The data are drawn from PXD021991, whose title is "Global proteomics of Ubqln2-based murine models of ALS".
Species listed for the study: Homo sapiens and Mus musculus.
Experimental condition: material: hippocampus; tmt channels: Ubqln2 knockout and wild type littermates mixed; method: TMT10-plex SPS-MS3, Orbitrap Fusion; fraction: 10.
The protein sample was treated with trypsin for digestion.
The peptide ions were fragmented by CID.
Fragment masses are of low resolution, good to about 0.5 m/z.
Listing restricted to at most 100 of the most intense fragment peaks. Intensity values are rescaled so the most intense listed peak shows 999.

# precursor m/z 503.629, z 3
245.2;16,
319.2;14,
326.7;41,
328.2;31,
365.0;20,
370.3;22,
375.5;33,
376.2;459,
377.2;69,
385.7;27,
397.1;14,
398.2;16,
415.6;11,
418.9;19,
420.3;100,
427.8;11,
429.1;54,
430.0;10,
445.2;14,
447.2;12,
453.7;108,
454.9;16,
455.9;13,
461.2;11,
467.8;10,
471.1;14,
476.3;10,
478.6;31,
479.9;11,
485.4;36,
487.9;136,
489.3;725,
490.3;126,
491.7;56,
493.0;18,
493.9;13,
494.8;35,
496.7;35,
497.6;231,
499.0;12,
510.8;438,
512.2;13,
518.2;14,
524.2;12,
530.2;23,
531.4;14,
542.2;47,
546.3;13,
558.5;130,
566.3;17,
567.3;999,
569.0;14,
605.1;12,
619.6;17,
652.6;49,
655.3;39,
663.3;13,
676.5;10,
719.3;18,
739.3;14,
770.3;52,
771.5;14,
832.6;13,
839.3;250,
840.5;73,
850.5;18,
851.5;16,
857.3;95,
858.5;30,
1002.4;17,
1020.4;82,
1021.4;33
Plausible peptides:
1) [TMT6plex]-PAGSIDSYLK[TMT6plex], 98%
Modified residues: a TMT 6/10/11-plex tag on the N-terminus and a TMT 6/10/11-plex tag on K10; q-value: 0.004
Ions assigned: y(1) 376.2, y(2) 489.3, y(3)(2+) 326.7, b(4) 542.2, b(5) 655.3, b(5)(2+) 328.2, b(6) 770.3, b(6)(2+) 385.7, b(7) 857.3, b(7)(2+) 429.1, b(8) 1020.4, b(8)(2+) 510.8, b(9)(2+) 567.3, b(7)-H2O 839.3, b(7)-H2O(2+) 420.3, b(9)-H2O(2+) 558.5, precursor-H2O(3+) 497.6, y(1) isotope 377.2, y(2) isotope 490.3, b(6) isotope 771.5, b(7) isotope 858.5, b(8) isotope 1021.4